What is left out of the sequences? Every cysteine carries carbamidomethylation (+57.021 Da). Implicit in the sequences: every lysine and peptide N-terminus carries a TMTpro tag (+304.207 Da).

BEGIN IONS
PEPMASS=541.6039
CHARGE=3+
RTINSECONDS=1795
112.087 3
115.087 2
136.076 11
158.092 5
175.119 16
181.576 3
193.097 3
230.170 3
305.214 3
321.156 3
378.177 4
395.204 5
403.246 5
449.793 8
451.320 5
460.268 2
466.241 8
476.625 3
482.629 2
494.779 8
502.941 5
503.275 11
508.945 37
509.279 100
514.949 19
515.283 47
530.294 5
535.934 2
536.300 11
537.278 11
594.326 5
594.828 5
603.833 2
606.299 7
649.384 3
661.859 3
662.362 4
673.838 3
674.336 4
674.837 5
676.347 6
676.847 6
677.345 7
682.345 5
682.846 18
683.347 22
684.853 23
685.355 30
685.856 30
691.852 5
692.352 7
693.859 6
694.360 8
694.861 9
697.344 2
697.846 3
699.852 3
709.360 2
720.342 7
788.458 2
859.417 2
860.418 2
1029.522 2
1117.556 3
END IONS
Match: SSGLRNS[Phospho]AAGYR (confidence 0.99)
Elemental formula: C58[13C]7H109N20[15N]2O24P; Precursor error: +0.0 ppm; Backbone bonds with an ion: 8 of 11; Protein match: Leucyl-cystinyl aminopeptidase (Lnpep, Q8C129); Taxon: Mus musculus
Peak identities:
mz,ion
112.087,R-NH3 immonium
136.076,Y immonium
158.092,y1-NH3
175.119,y1
305.214,tag ion
321.156,y2-NH3
378.177,y3-NH3
395.204,y3
403.246,b5²⁺
460.268,b6²⁺
466.241,y4
494.779,b7-H3PO4²⁺
508.945,precursor-H3PO4³⁺
530.294,b8-H3PO4²⁺
535.934,precursor-NH3³⁺
536.300,b3
537.278,y5
594.326,b10-H3PO4²⁺
594.828,b10-H3PO4²⁺ iso1
606.299,y6-H3PO4
649.384,b4
720.342,y7-H3PO4
788.458,b5-NH3

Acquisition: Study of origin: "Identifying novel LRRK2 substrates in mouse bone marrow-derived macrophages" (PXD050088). The sample comes from Mus musculus. Conditions of this sample: material: bone marrow-derived macrophages. Peptides were generated by digestion with trypsin. Acquisition details: instrument Orbitrap Eclipse, fragmentation HCD.